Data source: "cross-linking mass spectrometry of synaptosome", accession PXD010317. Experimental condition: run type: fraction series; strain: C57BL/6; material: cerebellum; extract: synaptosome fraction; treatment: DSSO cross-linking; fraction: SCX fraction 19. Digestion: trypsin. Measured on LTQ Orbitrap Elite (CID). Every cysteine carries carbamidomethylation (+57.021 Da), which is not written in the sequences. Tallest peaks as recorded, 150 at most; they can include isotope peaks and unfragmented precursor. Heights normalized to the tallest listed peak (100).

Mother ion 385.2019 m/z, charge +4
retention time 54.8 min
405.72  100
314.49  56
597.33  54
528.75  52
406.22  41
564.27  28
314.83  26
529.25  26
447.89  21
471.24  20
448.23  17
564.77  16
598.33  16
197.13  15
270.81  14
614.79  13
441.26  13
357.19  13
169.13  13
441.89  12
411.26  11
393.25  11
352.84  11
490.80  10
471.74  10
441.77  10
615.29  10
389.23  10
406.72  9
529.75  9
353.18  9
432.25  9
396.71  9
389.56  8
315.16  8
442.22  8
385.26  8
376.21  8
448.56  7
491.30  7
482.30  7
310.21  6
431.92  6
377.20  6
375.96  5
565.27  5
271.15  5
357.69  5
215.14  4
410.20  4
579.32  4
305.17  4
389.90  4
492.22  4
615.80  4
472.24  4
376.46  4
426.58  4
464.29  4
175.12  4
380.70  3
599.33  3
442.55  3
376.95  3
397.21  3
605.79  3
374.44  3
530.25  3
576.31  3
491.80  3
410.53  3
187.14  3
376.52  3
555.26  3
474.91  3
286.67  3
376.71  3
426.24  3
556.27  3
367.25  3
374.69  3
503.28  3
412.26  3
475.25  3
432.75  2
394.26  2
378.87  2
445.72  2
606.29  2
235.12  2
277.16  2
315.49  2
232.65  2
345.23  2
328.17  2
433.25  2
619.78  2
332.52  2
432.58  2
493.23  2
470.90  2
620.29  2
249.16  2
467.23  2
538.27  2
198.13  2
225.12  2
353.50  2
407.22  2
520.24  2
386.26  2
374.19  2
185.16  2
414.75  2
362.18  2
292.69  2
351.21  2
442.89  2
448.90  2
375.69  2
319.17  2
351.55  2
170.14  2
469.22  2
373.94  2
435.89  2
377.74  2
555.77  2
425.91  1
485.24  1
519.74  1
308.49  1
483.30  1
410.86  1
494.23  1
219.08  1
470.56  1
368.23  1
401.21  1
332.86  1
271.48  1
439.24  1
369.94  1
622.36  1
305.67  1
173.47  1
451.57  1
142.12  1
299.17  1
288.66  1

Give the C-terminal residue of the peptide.
Lysine, symbol K.

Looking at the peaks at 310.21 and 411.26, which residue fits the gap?
Here the gap is 101.05, a match for threonine (T) with its residue mass of 101.05.

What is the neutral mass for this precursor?
1536.778 Da = 4 × (m/z − 1.00728).

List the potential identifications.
{"PVLTADMPHSERGK": 0.99}

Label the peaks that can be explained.
a2 at 169.13, a2 isotope at 170.14, LT-CO internal at 187.14, b2 at 197.13, b2 isotope at 198.13, LT internal at 215.14, PH internal at 235.12, y7+++ at 270.81, y7+++ isotope at 271.15, y7+++ 2nd isotope at 271.48, y5++ at 288.66, b3 at 310.21, y8+++ at 314.49, y8+++ isotope at 314.83, y8+++ 2nd isotope at 315.16, y8+++ 3rd isotope at 315.49, y9+++ at 352.84, y6++ at 357.19, y6++ isotope at 357.69, y10+++ at 376.52, parent-H2O++++ at 380.70, b4-H2O at 393.25, b4-H2O isotope at 394.26, y7-H2O++ at 396.71, y7-H2O++ isotope at 397.21, LTAD internal at 401.21, y7++ at 405.72, y7++ isotope at 406.22, y7++ 2nd isotope at 406.72, y7++ 3rd isotope at 407.22, y11+++ at 410.20, y11+++ isotope at 410.53, y11+++ 2nd isotope at 410.86, b4 at 411.26, b4 isotope at 412.26, y12+++ at 447.89, y12+++ isotope at 448.23, y12+++ 2nd isotope at 448.56, y12+++ 3rd isotope at 448.90, b5-H2O at 464.29, y8++ at 471.24, y8++ isotope at 471.74, y8++ 2nd isotope at 472.24, b5 at 482.30, b5 isotope at 483.30, y9-H2O++ at 519.74, y9-NH3++ at 520.24, y9++ at 528.75, y9++ isotope at 529.25, y9++ 2nd isotope at 529.75, y9++ 3rd isotope at 530.25, y10-H2O++ at 555.26, y10-H2O++ isotope at 555.77, y10++ at 564.27, y10++ isotope at 564.77, y10++ 2nd isotope at 565.27, y5 at 576.31, b6-H2O at 579.32, b6 at 597.33, b6 isotope at 598.33, b6 2nd isotope at 599.33, y11-H2O++ at 605.79, y11-H2O++ isotope at 606.29, y11++ at 614.79, y11++ isotope at 615.29, y11++ 2nd isotope at 615.80

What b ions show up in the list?
b2, b3, b4, b5 and b6.

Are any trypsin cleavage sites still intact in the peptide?
After R12; 1 in total.